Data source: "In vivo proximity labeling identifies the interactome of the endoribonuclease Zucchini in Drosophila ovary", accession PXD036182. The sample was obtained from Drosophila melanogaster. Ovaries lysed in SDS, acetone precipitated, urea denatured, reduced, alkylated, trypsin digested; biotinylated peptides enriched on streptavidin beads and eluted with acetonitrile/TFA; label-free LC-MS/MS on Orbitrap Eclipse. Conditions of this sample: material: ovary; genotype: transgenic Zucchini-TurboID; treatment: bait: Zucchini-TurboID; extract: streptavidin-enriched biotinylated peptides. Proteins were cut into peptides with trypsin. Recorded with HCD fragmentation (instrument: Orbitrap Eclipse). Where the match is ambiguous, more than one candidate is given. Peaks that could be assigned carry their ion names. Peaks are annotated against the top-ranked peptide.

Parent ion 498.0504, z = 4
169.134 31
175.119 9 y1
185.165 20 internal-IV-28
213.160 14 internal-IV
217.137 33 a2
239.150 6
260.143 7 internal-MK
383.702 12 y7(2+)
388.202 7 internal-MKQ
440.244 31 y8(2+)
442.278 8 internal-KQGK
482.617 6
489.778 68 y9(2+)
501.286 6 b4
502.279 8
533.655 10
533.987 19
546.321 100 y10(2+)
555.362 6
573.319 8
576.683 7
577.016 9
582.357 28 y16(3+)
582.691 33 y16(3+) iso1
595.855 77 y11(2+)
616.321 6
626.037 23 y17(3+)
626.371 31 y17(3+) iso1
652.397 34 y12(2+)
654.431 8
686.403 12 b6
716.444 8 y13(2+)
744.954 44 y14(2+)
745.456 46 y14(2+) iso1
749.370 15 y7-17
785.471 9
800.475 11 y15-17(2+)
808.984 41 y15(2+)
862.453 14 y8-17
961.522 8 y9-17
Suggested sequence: IMKQGKIVIVLSGRYAGR (confidence 99%)
PTMs: none
Theoretical neutral mass: 1988.1717 Da
Precursor error: +0.4 ppm
Matched intensity: 85%
Bonds covered: 12 of 17
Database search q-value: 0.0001
Source protein: 60S ribosomal protein L27 (RpL27, Q9VBN5)
Observed mass: 1988.172 Da
Order taken from the database: S12-G17